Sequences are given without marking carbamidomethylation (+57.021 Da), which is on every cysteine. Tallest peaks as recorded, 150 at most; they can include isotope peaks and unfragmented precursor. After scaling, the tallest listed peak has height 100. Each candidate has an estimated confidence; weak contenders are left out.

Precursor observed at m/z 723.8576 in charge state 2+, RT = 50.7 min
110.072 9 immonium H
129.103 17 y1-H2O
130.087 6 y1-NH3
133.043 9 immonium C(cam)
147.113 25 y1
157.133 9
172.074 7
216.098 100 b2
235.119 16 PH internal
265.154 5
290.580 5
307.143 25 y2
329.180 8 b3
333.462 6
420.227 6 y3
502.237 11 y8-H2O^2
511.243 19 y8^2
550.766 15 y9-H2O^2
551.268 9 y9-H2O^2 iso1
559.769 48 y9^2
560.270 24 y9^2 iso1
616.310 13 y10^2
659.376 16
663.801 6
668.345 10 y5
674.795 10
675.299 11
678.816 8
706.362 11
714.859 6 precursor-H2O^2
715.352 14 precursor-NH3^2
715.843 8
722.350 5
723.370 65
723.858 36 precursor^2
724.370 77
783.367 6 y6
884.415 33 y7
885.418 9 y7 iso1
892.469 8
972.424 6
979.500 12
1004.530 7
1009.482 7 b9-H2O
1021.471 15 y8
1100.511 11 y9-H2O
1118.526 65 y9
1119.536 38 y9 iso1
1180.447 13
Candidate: TNLPHTDFTLCK (99%)
PTMs: only the fixed ones | Chemical formula: C63H99N17O20S | Calculated mass: 1445.6973 Da | Error: +2.3 ppm | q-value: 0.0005 | Species: Homo sapiens | Precursor neutral mass: 1445.701 Da | Residues whose order the peaks leave open: T1-N2, F8-T9

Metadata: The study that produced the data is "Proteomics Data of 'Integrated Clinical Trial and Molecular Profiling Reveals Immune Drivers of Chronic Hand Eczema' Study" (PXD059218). Biological source: Homo sapiens. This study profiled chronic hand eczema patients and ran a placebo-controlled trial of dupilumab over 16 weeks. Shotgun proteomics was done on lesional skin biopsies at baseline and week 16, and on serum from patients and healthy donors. 4-mm lesional hand skin biopsies (or serum); trypsin digestion; label-free shotgun LC-MS/MS on an Orbitrap Exploris 480. Conditions of this sample: material: skin. enzyme=trypsin. How were the spectra acquired? On Orbitrap Exploris 480, using HCD.